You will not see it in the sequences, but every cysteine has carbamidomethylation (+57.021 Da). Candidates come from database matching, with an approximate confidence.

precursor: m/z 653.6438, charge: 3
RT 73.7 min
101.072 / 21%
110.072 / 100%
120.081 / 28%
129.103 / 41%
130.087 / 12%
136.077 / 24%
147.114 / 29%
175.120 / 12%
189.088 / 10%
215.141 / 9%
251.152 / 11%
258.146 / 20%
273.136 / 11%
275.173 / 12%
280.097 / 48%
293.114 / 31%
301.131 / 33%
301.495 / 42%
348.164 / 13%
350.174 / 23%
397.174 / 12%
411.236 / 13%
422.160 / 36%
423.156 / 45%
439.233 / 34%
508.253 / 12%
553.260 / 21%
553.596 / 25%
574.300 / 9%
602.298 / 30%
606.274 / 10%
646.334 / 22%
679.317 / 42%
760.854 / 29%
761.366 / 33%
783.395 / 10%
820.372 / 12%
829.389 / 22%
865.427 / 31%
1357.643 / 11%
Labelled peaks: H immonium (110.07) | y11^2 (679.32) | y1-18 (129.10) | b4 (439.23) | int. HY (301.13) | b5 (602.30) | y1 (147.11) | y12^2 (760.85) | F immonium (120.08) | y13^3 isotope (553.60) | Y immonium (136.08) | b6^2 (350.17) | y13^2 (829.39) | y5 (646.33) | Q immonium (101.07) | y13^3 (553.26) | y2-17 (258.15) | a4 (411.24) | y2 (275.17) | y13-18^2 (820.37) | y1-17 (130.09) | int. LH (251.15) | int. HY-28 (273.14) | y11 (1357.64) | y6 (783.40) | b2 (189.09) | a5 (574.30)
First choice: TSLHYPESFNHSFHQK (confidence 99%)
Modifications: none
Matched intensity: 66%
Bond coverage: 9 of 15
Protein match: Trafficking protein particle complex subunit 8 (TRAPPC8, A0A8V0XGW0)
Location: 1350-1365
Organism: Gallus gallus
Observed mass: 1957.910 Da

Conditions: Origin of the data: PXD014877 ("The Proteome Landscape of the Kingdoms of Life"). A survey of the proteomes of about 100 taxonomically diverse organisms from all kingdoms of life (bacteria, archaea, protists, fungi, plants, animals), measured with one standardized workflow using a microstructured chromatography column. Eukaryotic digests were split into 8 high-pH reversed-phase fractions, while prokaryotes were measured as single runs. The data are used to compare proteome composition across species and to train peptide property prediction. Sample conditions: organism: Gallus gallus; fraction: high-pH fraction 7. The protease used was trypsin. Instrument: Q Exactive, HCD.